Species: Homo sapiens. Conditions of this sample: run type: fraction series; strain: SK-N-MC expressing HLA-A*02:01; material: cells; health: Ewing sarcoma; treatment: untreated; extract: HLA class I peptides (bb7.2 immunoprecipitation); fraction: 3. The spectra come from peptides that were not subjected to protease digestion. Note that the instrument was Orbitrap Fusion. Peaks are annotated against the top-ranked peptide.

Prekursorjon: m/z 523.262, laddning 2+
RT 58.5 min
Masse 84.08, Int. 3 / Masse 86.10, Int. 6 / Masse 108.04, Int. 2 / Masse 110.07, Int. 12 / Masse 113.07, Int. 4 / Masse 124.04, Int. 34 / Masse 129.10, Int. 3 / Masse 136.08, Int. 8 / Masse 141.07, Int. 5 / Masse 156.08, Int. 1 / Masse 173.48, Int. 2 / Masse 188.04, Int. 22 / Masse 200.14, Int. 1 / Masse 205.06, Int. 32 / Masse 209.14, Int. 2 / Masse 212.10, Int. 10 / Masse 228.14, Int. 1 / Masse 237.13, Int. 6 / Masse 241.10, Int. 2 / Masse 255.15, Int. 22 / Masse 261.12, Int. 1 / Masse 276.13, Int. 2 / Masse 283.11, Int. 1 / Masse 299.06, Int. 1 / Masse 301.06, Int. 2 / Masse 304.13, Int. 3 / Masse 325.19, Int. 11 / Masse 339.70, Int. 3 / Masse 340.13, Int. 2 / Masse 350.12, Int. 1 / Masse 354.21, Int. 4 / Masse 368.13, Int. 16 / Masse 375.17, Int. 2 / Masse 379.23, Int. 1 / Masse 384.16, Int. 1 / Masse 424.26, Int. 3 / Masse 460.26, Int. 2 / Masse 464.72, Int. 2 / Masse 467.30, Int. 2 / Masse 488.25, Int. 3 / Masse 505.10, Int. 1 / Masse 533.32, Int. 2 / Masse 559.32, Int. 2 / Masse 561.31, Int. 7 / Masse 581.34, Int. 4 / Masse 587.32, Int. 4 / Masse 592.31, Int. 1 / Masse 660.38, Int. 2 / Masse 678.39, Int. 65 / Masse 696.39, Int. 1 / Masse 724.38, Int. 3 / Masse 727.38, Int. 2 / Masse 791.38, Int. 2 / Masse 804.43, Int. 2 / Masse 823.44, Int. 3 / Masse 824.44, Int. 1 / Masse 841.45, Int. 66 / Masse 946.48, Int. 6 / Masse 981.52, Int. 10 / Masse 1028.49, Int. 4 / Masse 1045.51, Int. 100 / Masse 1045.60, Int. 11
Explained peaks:
y(2) 255.15
y(3) 354.21
y(4) 467.30
y(5) 581.34
y(6) 678.39
y(6)²⁺ 339.70
y(7) 841.45
b(2) 205.06
b(3) 368.13
b(7) 791.38
b(8)²⁺ 464.72
y(2)-H2O 237.13
y(7)-NH3 824.44
b(2)-CH4SO 141.07
b(3)-CH4SO 304.13
b(3)-H2O 350.12
b(7)-CH4SO 727.38
a(3) 340.13
p 1045.51
internal-NL-CO 200.14
internal-PN 212.10
internal-NL 228.14
internal-YP 261.12
internal-PNL 325.19
internal-YPN 375.17
internal-PNLV 424.26
internal-YPNL 488.25
internal-PNLVH 561.31
immonium L/I 86.10
immonium H 110.07
immonium Y 136.08
Likeliest peptide: GM[+15.9949]YPNLVHV, probability 99%
Modified residues: oxidation on M2 | Elemental formula: C47H72N12O13S | Cleavages seen: 7 of 8 | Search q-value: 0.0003 | Protein's organism: Homo sapiens | Order not fixed by the main ion series: G1-M2